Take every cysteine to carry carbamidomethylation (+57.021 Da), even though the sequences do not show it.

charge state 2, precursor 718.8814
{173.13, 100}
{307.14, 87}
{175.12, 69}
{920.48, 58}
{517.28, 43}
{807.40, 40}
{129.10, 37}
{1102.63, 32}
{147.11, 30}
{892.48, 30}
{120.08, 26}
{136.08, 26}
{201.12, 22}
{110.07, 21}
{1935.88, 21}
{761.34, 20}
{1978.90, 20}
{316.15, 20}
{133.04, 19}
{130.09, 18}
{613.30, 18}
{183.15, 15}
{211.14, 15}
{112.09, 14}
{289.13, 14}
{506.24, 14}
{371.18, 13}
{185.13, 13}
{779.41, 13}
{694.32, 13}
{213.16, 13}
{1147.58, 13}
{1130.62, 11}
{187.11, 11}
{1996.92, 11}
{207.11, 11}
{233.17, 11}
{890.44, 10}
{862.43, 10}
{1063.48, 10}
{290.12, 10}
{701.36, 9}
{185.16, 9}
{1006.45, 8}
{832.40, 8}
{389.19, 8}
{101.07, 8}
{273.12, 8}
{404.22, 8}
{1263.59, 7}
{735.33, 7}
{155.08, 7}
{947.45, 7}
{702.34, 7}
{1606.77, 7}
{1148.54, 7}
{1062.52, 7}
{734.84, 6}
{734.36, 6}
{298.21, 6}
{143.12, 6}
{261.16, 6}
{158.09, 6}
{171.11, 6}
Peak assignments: 147.11 is y1 +K, 307.14 is y2 +C, 517.28 is y4 +PI, 506.24 is b4, 694.32 is b6 +TS, 807.40 is b7 +I, 920.48 is b8 +L, 1130.62 is b10 +PI, 129.10 is y1-H2O, 130.09 is y1-NH3, 289.13 is y2-H2O, 290.12 is y2-NH3, 779.41 is a7, 1102.63 is a10, 371.18 is PIC internal, 112.09 is immonium R-NH3, 120.08 is immonium F, 133.04 is immonium C(cam)
Candidate sequences: {"SRFDTSILPICK": "near certain, 99%"}
Modified residues: only the fixed ones
Molecular formula: C63H105N17O19S
Theoretical neutral mass: 1435.7493 Da
Error: -0.8 ppm
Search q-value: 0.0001
Organism: Rattus norvegicus
Precursor neutral mass: 1435.748 Da
Residues the ladder does not order: S1-D4, T5-S6, P9-I10

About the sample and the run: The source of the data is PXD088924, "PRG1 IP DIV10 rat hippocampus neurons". This one is from Rattus norvegicus. Experimental condition: material: primary hippocampal neurons, immunoprecipitate; time: 10 days in vitro. The protease here was trypsin. The data come from Q Exactive HF-X. Charge deconvolution was applied to those fragments whose charge was readable.